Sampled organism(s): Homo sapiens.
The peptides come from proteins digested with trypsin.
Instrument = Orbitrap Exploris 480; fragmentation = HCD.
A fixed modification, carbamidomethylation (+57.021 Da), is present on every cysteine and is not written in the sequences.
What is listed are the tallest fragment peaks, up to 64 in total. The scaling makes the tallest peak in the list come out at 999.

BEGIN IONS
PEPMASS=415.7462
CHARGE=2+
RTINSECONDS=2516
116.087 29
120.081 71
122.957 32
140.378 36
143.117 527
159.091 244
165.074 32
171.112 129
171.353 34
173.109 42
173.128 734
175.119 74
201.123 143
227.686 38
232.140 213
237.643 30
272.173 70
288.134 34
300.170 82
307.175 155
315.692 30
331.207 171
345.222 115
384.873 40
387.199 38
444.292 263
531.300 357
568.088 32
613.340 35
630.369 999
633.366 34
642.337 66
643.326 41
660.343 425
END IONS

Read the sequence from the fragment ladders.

The precursor sits at m/z 415.7462 with charge 2+, so the neutral mass is 829.478 Da.

From a start of water plus a proton (19.018), the y ions read from the C-terminal end:
y1 175.119: +156.101 = R
y2 232.140: +57.021 = G
y3 331.207: +99.067 = V
y4 444.292: +113.085 = L/I
y5 630.369: +186.077 = W
Delta mass, final y ion to intact peptide (MH+): 200.12 = possibly L/I + S, or T + V

Start at 1.007 (a proton) and follow the b series from the N-terminus:
b2 201.123: +200.116 = possibly L/I + S, or T + V
b3 387.199: +186.076 = W

Together the steps give [200.116]WLVGR, with each open stretch written as its mass. L = Leu or Ile.

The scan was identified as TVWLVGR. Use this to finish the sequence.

200.116 Da is TV, whose residues add up to 200.116.
Its calculated mass is 829.481 Da, and the precursor gives 829.478.

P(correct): 99%
Assignments: 159.09 (imm. W) | 173.13 (a(2)) | 175.12 (y(1)) | 201.12 (b(2)) | 232.14 (y(2)) | 272.17 (internal-WL-CO) | 300.17 (internal-WL) | 307.18 (y(5)-NH3 2+) | 315.69 (y(5) 2+) | 331.21 (y(3)) | 387.20 (b(3)) | 444.29 (y(4)) | 613.34 (y(5)-NH3) | 630.37 (y(5))